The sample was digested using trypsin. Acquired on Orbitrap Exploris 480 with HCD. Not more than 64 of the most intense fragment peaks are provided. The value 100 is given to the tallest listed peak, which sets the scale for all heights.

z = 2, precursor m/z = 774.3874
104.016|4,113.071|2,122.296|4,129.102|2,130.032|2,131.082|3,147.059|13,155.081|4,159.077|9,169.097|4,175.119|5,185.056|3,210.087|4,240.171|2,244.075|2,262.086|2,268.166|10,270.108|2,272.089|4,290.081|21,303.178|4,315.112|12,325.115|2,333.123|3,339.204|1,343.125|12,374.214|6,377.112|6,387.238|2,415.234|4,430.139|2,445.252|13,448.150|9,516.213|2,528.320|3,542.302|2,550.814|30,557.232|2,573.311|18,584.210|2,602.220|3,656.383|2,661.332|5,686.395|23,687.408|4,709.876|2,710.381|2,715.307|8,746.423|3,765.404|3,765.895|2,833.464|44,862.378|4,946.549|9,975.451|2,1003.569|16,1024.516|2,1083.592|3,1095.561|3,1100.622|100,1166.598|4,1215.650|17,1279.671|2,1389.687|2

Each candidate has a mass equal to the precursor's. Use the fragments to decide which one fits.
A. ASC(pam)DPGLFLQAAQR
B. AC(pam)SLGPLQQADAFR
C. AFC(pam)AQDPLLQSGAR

Best fit: A

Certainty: 0.90
Peak labels:
131.08: a_2
155.08: int PG
159.08: b_2
175.12: y_1
244.08: int SC(pam)-H2O
262.09: int SC(pam)
268.17: int PGL
270.11: int DPG
290.08: int C(pam)D
303.18: y_2
315.11: b_3-H2O
333.12: b_3
374.21: y_3
377.11: int SC(pam)D
415.23: int PGLF
430.14: b_4-H2O
445.25: y_4
448.15: b_4
528.32: int PGLFL
542.30: y_10-NH3++
550.81: y_10++
573.31: y_5
584.21: b_6-H2O
602.22: b_6
686.40: y_6
715.31: b_7
833.46: y_7
862.38: b_8
946.55: y_8
1003.57: y_9
1083.59: y_10-NH3
1100.62: y_10
1215.65: y_11
1389.69: y_12